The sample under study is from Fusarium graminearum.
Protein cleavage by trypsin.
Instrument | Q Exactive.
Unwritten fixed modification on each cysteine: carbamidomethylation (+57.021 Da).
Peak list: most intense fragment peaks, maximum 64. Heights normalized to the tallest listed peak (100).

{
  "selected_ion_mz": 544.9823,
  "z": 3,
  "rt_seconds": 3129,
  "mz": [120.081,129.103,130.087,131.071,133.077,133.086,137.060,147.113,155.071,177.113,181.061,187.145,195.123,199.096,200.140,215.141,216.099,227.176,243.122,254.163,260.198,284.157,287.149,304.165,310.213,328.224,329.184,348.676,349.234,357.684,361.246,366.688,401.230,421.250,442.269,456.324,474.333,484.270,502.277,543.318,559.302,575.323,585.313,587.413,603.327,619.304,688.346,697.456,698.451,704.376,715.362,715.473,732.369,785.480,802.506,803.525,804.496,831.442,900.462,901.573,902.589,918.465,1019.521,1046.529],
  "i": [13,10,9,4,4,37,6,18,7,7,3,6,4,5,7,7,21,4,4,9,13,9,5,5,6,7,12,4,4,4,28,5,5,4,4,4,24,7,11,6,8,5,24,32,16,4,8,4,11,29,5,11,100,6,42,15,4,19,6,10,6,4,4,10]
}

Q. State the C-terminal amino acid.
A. Lysine, symbol K.

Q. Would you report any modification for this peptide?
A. No.

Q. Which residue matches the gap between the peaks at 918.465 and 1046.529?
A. It works out to 128.064, which fits glutamine (Q) (residue mass 128.059).

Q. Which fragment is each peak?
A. 120.081 (immonium F) | 129.103 (y1-H2O) | 130.087 (y1-NH3) | 147.113 (y1) | 187.145 (int. LT-CO) | 215.141 (int. LT) | 216.099 (int. SQ) | 227.176 (int. IL) | 254.163 (b2) | 260.198 (y2) | 310.213 (int. ILT-H2O) | 328.224 (int. ILT) | 329.184 (int. SQI) | 349.234 (y6-H2O(2+)) | 357.684 (b6-H2O(2+)) | 361.246 (y3) | 366.688 (b6(2+)) | 401.230 (b3) | 442.269 (int. SQIL) | 456.324 (y4-H2O) | 474.333 (y4) | 484.270 (b4-H2O) | 502.277 (b4) | 585.313 (b5-H2O) | 587.413 (y5) | 603.327 (b5) | 697.456 (y6-H2O) | 698.451 (y6-NH3) | 704.376 (a6) | 715.473 (y6) | 732.369 (b6) | 785.480 (y7-NH3) | 802.506 (y7) | 831.442 (b7) | 900.462 (b8-H2O) | 901.573 (y8) | 918.465 (b8) | 1046.529 (b9)

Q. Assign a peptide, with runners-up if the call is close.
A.
* RPFTTEVSQILTLK [0.99]

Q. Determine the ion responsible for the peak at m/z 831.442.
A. Ion b7 is the peak at m/z 831.442: the first 7 residues (RPFTTEV), charge 1+.

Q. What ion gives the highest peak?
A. It is b6 at m/z 732.369: the first 6 residues (RPFTTE), charge 1+.

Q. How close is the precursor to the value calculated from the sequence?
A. That is an error of +0.3 ppm, since the calculated m/z is 544.9822.